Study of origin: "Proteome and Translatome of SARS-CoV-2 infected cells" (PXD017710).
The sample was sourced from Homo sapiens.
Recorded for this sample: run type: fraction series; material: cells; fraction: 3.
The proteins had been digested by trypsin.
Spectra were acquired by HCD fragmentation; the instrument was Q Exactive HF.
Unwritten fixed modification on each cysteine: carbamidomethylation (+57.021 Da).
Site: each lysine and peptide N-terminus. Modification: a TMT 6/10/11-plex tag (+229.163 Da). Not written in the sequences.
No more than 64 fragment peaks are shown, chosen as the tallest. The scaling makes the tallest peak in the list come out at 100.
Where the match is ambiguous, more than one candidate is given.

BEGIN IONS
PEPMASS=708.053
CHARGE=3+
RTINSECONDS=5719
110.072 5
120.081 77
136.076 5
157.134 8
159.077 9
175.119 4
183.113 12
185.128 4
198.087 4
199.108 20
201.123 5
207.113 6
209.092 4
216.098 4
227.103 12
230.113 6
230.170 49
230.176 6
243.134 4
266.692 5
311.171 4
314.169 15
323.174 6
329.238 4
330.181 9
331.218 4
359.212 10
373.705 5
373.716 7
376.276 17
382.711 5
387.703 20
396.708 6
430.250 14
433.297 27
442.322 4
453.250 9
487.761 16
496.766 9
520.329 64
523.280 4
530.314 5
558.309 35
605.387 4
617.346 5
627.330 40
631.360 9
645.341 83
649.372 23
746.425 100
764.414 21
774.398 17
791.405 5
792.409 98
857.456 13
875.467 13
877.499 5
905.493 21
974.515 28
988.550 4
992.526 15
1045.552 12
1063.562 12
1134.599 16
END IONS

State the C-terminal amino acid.
K (lysine).

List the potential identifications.
EAQSFISAAIEPESGK, 99%

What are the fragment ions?
120.081 -> immonium F, 157.134 -> internal AI-CO, 159.077 -> internal SA, 183.113 -> internal IS-H2O, 185.128 -> internal AI, 198.087 -> internal QS-H2O, 199.108 -> internal EP-CO, 201.123 -> internal IS, 209.092 -> internal EP-H2O, 216.098 -> internal QS, 227.103 -> internal EP, 230.113 -> internal SAA, 230.170 -> tag ion, 243.134 -> internal IE, 314.169 -> internal AIE, 331.218 -> a1, 359.212 -> b1, 373.716 -> y5^2, 376.276 -> y1, 430.250 -> b2, 433.297 -> y2, 520.329 -> y3, 530.314 -> a3, 558.309 -> b3, 617.346 -> a4, 627.330 -> b4-H2O, 631.360 -> y4-H2O, 645.341 -> b4, 649.372 -> y4, 746.425 -> y5, 764.414 -> a5, 774.398 -> b5-H2O, 792.409 -> b5, 857.456 -> y6-H2O, 875.467 -> y6, 877.499 -> a6, 905.493 -> b6, 974.515 -> b7-H2O, 988.550 -> y7, 992.526 -> b7, 1045.552 -> b8-H2O, 1063.562 -> b8, 1134.599 -> b9

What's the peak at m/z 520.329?
The ion y3 gives the peak at m/z 520.329; it corresponds to the last 3 residues (SGK), charge 1+.

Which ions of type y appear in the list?
y1, y2, y3, y4, y5, y6 and y7.

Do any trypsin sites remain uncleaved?
None present.